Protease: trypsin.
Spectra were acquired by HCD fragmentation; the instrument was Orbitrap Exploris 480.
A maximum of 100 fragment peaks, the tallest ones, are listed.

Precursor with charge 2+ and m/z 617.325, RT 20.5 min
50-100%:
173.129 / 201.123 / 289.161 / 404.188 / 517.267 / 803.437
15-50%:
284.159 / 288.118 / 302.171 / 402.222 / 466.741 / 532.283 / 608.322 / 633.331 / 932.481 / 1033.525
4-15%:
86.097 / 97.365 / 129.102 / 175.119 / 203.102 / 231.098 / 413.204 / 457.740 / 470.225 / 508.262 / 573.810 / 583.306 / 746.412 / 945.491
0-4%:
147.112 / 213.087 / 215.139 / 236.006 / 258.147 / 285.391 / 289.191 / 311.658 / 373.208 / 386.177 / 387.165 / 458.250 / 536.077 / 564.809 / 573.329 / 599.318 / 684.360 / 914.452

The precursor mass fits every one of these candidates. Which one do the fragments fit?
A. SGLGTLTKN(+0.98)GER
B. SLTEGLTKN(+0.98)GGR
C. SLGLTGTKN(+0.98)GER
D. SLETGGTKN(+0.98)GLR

It is B, SLTEGLTKN(+0.98)GGR.

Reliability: 99%
Ions assigned: {"86.097": "imm. L/I", "173.129": "a2", "175.119": "y1", "201.123": "b2", "203.102": "internal-TE-CO", "213.087": "internal-TE-H2O", "215.139": "internal-LT", "231.098": "internal-TE", "284.159": "b3-H2O", "288.118": "internal-TEG", "289.161": "y3", "302.171": "b3", "386.177": "y4-H2O", "387.165": "y4-NH3", "402.222": "y8 2+", "404.188": "y4", "413.204": "b4-H2O", "457.740": "y9-H2O 2+", "466.741": "y9 2+", "470.225": "b5-H2O", "508.262": "y10-H2O 2+", "517.267": "y10 2+", "532.283": "y5", "564.809": "y11-H2O 2+", "573.810": "y11 2+", "583.306": "b6-H2O", "608.322": "p-H2O 2+", "633.331": "y6", "684.360": "b7-H2O", "746.412": "y7", "803.437": "y8", "932.481": "y9", "945.491": "b9", "1033.525": "y10"}